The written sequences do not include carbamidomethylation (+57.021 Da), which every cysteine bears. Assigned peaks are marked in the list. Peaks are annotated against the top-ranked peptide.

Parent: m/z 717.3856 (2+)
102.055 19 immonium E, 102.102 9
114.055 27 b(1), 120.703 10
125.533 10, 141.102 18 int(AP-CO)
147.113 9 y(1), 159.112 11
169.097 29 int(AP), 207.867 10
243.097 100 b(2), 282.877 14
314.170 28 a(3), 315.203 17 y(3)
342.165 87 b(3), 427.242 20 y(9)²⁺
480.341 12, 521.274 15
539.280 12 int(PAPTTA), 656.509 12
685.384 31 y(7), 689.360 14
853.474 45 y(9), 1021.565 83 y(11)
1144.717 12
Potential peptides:
#1 (ac)-AEVAPAPAPTTAPAK (firm)
Modifications: acetylation on the N-terminus | Chemical formula: C64H104N16O21 | Error: +0.3 ppm | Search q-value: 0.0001 | From protein: Histone H1 (A0A671VCQ7) | Taxon: Sparus aurata | Neutral mass: 1432.757 Da | Stretches of unproven order: P5-A6, P7-A8, P9-A12, P13-A14

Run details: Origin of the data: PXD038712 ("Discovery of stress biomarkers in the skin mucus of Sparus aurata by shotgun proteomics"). organism=Sparus aurata. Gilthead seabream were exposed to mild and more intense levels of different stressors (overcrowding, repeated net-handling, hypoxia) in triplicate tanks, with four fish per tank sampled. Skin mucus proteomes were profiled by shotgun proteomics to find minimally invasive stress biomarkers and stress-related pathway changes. Experimental condition: material: skin mucus; treatment: hypoxia. The digest was prepared with trypsin. Mass spectrometer used: Q Exactive.